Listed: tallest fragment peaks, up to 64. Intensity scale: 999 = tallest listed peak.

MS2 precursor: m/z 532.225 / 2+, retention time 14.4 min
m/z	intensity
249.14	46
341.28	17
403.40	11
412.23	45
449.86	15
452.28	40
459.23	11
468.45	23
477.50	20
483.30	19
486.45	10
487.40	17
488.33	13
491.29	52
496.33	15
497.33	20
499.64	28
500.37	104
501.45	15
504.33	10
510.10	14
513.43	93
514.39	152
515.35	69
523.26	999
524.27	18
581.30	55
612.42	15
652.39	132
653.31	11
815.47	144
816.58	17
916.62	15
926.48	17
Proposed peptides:
* M[Oxidation]TYAEAM[Oxidation]SK, probability 99%
PTMs: oxidation on M1 and oxidation on M7; Molecular formula: C43H70N10O17S2; Calculated mass: 1062.4362 Da; Cleavages seen: 4 of 8; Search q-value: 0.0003; From protein: Aspartate--tRNA ligase (aspS, Q183H4); Position in protein: 279-287; Precursor neutral mass: 1062.435 Da; Stretches of unproven order: M1-T2, A6-K9
Identified fragments: b2 (249.14) | b3 (412.23) | y4 (452.28) | b4 (483.30) | precursor-H2O(2+) (523.26) | y5 (581.30) | y6 (652.39) | y6 M+1 (653.31) | y7 (815.47) | y7 M+1 (816.58)

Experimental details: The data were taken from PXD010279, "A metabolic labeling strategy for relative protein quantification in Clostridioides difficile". Sample origin: Clostridioides difficile 630. Sample conditions: strain: 630Δerm; material: cells; extract: cytosolic protein fraction; medium: brain heart infusion (BHI) complex medium; time: late exponential phase; internal standard: 15N-labelled cells grown on 15N-CDCM. The proteins underwent trypsin digestion. Mass spectrometer LTQ Orbitrap Velos, fragmentation CID. Fragment masses are of low resolution, good to about 0.5 m/z.